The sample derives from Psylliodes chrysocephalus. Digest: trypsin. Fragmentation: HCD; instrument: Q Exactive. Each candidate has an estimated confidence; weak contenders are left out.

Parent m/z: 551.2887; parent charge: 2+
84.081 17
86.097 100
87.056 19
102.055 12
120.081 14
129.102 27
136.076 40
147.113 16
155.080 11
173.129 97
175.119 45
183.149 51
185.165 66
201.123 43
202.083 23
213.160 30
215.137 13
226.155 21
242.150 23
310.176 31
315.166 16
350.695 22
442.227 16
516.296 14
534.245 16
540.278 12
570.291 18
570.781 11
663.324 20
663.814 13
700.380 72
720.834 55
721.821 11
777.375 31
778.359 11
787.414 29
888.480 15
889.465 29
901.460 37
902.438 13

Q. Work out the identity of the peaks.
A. y1 +R at 175.119 | y4 +PLM at 516.296 | y6 +PS at 700.380 | y6 2+ at 350.695 | y7 +S at 787.414 | y8 +N at 901.460 | b2 +SL at 201.123 | b3 +N at 315.166 | y8-H2O 2+ at 442.227 | a2 at 173.129 | int. NS at 202.083 | Imm-L/I at 86.097 | Imm-N at 87.056

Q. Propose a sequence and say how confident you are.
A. SLNSPSPLMR
Estimated confidence: near certain, 99%

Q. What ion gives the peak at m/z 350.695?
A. m/z 350.695 represents y6 2+, namely the last 6 residues (PSPLMR), charge 2+.

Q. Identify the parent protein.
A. Uncharacterized protein (PSYICH_LOCUS4608, A0A9P0G9U7), residues 2802 to 2811.

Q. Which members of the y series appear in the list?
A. y1, y4, y6, y7 and y8.

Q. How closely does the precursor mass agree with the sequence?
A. Since the calculated m/z is 551.2897, the error works out to -1.8 ppm.